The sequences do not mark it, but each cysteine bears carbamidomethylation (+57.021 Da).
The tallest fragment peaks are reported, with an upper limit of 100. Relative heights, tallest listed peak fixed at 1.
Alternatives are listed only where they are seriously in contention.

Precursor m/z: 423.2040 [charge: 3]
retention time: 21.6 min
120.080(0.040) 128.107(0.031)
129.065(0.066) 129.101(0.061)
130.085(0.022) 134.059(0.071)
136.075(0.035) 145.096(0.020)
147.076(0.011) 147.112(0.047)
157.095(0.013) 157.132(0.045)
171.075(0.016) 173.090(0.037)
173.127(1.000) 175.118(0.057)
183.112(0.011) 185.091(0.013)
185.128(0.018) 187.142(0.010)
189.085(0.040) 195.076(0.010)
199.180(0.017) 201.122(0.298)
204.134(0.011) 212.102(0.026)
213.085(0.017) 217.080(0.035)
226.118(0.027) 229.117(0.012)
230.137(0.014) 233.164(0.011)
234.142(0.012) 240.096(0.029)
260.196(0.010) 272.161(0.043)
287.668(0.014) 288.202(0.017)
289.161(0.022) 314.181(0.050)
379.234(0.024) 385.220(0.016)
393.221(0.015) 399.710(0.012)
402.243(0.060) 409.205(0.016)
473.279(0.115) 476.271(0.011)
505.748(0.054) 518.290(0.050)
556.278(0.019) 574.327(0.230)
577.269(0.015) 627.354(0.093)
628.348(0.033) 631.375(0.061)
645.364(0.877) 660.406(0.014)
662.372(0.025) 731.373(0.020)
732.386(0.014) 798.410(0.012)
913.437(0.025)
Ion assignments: {"147.112": "y1 +K", "409.205": "y3 +FD", "556.278": "y4 +F", "798.410": "y6 +NK", "399.710": "y6 2+", "913.437": "y7 +D", "505.748": "y8 2+ +P", "129.101": "y1-H2O", "130.085": "y1-NH3", "240.096": "b2-H2O", "120.080": "F immonium"}
Best hit: EQPDNKFFDK
Probability correct: 90%
Other candidates: n/a
Modified residues: none; Monoisotopic mass: 1266.5881 Da; Intensity explained: 8%; Observed mass: 1266.590 Da

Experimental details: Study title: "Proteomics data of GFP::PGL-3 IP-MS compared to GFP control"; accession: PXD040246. Derived from Caenorhabditis elegans. Sample details: material: embryos; treatment: heat stress (26 °C); extract: GFP-Trap immunoprecipitation. Protease used: trypsin. Instrument: Orbitrap Exploris 480, HCD.